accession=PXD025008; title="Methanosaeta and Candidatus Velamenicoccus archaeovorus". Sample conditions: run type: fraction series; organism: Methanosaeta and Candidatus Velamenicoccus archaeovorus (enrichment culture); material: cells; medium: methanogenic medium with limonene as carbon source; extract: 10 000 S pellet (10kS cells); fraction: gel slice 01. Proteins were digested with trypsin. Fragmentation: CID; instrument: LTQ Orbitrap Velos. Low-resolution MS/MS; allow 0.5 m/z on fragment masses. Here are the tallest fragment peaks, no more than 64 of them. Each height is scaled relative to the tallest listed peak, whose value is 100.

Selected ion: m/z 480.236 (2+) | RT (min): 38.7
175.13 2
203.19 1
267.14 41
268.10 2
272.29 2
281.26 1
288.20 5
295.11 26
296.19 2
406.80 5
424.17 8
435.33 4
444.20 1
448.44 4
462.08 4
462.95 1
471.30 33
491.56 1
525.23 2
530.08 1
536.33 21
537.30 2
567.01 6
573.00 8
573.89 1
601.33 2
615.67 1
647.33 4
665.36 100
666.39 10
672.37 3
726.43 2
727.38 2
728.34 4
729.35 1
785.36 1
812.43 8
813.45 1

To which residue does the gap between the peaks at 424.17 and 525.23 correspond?
The spacing of 101.06 matches threonine (T), whose residue mass is 101.05.

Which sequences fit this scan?
1. FFETM(ox)LR (99%)

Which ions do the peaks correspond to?
y5 = 665.36, a2 = 267.14, precursor-H2O++ = 471.30, b2 = 295.11, y4 = 536.33, y5 13C = 666.39, b3 = 424.17, y6 = 812.43, y2 = 288.20, y6++ = 406.80, y5-H2O = 647.33, y3 = 435.33, b5 = 672.37, y4 13C = 537.30, b4 = 525.23, y1 = 175.13, b6 = 785.36, y6 13C = 813.45

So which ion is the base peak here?
m/z 665.36 is labelled y5, which refers to the last 5 residues (ETMLR), charge 1+.

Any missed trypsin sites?
The peptide contains none.

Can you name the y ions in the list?
y1, y2, y3, y4, y5 and y6.